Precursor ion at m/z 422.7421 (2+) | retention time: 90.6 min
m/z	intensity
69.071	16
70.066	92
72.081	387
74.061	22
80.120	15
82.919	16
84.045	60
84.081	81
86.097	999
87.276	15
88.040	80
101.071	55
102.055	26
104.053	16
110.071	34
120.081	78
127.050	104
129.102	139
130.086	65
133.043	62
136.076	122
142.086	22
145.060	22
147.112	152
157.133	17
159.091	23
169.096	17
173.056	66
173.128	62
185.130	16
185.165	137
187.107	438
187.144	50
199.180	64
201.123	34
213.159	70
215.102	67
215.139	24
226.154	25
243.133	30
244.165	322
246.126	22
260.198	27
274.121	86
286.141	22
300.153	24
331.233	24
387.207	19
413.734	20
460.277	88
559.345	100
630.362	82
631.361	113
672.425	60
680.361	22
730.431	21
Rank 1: GDLVEALK, 99%
Modified residues: none
Elemental formula: C37H65N9O13
Monoisotopic mass: 843.4702 Da
Mass error: -0.6 ppm
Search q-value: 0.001
Observed mass: 843.470 Da
Order not shown by the fragments: G1-D2
Peak annotations:
147.112 y1+
260.198 y2+
331.233 y3+
460.277 y4+
559.345 y5+
672.425 y6+
173.056 b2+
286.141 b3+
129.102 y1-H2O+
130.086 y1-NH3+
680.361 b7-H2O+
145.060 a2+
413.734 precursor-H2O++
157.133 int AL-CO
185.130 int AL
185.165 int LV-CO
213.159 int LV
300.153 int VEA
72.081 imm V
84.045 imm E-H2O
84.081 imm K-NH3
86.097 imm L/I
88.040 imm D
102.055 imm E

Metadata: Sample conditions: organism: Thalassiosira pseudonana; strain: CCMP1335; material: whole cells; treatment: zinc added (no cobalt); time: log phase; medium: EDTA-buffered trace metal seawater medium. The proteins had been digested by trypsin. The instrument was Q Exactive.